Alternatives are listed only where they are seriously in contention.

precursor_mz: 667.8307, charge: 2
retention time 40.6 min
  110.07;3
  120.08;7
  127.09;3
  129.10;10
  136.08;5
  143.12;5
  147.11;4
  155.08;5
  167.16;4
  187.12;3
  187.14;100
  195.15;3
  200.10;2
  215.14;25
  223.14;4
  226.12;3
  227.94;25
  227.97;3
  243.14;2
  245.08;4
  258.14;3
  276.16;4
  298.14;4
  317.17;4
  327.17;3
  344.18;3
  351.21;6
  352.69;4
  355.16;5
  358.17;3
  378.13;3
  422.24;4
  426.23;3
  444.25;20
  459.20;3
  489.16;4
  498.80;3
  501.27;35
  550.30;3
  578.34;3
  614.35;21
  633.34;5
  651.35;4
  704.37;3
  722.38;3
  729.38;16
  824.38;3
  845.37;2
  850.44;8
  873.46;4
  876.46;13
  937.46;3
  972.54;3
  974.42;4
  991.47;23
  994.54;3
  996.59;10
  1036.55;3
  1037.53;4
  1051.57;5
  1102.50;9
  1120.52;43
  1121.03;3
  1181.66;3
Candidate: TLEDFDLGPAEK 99%
Modified residues: none
Share of listed intensity explained: 68%
Bond coverage: 9 of 11
From protein: Citramalyl-CoA lyase, mitochondrial (Clybl, G5B1U3)
Protein positions: 92-103
Species: Heterocephalus glaber
Measured neutral mass: 1333.647 Da
Order not shown by the fragments: T1-L2, P9-A10
Labelled peaks:
  110.07;3 = ?
  120.08;7 = Imm-F
  127.09;3 = internal GP-CO
  129.10;10 = y1-H2O
  136.08;5 = ?
  143.12;5 = ?
  147.11;4 = y1
  155.08;5 = internal GP
  167.16;4 = ?
  187.12;3 = ?
  187.14;100 = a2
  195.15;3 = ?
  200.10;2 = ?
  215.14;25 = b2
  223.14;4 = ?
  226.12;3 = internal GPA
  227.94;25 = ?
  227.97;3 = ?
  243.14;2 = internal LE
  245.08;4 = internal ED
  258.14;3 = y2-H2O
  276.16;4 = y2
  298.14;4 = internal PAE
  317.17;4 = ?
  327.17;3 = ?
  344.18;3 = b3
  351.21;6 = ?
  352.69;4 = ?
  355.16;5 = internal GPAE
  358.17;3 = ?
  378.13;3 = internal DFD
  422.24;4 = ?
  426.23;3 = y4-H2O
  444.25;20 = y4
  459.20;3 = ?
  489.16;4 = ?
  498.80;3 = ?
  501.27;35 = y5
  550.30;3 = ?
  578.34;3 = ?
  614.35;21 = y6
  633.34;5 = ?
  651.35;4 = ?
  704.37;3 = ?
  722.38;3 = ?
  729.38;16 = y7
  824.38;3 = ?
  845.37;2 = ?
  850.44;8 = ?
  873.46;4 = ?
  876.46;13 = y8
  937.46;3 = ?
  972.54;3 = ?
  974.42;4 = ?
  991.47;23 = y9
  994.54;3 = ?
  996.59;10 = ?
  1036.55;3 = ?
  1037.53;4 = ?
  1051.57;5 = ?
  1102.50;9 = y10-H2O
  1120.52;43 = y10
  1121.03;3 = ?
  1181.66;3 = ?

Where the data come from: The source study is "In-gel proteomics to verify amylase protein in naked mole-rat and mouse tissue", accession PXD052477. Organisms in this study: Mus musculus and Heterocephalus glaber. Proteolysis was carried out with trypsin. Fragmentation was carried out by HCD, with Orbitrap Exploris 480 as the instrument.